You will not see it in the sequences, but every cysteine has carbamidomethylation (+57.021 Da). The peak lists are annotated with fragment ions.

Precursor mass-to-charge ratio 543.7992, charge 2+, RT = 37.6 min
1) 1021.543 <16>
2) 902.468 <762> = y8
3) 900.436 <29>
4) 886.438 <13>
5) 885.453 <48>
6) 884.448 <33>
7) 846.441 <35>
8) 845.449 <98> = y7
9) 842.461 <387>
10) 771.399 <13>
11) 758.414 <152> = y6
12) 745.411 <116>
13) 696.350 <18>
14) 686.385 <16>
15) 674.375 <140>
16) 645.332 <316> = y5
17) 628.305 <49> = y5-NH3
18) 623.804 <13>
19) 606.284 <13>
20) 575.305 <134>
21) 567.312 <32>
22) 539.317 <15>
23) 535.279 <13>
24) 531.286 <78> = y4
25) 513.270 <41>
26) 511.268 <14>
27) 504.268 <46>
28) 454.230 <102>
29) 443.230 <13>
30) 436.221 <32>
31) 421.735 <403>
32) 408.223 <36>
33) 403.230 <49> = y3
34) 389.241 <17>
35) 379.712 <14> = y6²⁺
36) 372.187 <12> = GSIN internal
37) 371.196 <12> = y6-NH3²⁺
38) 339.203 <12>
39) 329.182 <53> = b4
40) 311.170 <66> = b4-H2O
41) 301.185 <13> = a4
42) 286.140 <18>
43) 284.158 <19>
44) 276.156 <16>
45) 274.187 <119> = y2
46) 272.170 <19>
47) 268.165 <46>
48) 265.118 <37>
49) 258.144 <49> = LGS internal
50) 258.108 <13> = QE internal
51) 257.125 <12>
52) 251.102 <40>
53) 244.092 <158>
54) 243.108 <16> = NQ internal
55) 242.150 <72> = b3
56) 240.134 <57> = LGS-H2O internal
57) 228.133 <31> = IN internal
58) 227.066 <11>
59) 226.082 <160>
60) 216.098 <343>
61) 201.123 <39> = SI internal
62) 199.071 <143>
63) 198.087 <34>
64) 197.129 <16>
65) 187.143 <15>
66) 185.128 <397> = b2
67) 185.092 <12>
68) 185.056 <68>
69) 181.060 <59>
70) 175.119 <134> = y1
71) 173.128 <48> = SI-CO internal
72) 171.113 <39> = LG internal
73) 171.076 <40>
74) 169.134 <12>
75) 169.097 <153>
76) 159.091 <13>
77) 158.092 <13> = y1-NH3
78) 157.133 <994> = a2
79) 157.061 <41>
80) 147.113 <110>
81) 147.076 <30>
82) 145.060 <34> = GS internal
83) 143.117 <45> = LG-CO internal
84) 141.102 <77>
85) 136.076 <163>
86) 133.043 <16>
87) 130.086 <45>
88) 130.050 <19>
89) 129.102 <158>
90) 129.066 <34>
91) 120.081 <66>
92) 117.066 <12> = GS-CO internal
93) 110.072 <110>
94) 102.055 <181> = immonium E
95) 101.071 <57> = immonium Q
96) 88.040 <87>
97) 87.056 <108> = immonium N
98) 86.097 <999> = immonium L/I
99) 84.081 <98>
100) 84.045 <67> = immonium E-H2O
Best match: ALGSINQEVR (99%)
Mods: none | Cleavages seen: 8 of 9 | Peptide ends: one end was not made by the enzyme

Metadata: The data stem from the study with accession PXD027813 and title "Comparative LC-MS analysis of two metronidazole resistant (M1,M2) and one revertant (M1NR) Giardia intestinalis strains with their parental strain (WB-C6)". Sample origin: Giardia lamblia ATCC 50803. Proteolysis: trypsin. The fragmentation method was HCD, and the measurements were made on Q Exactive Plus.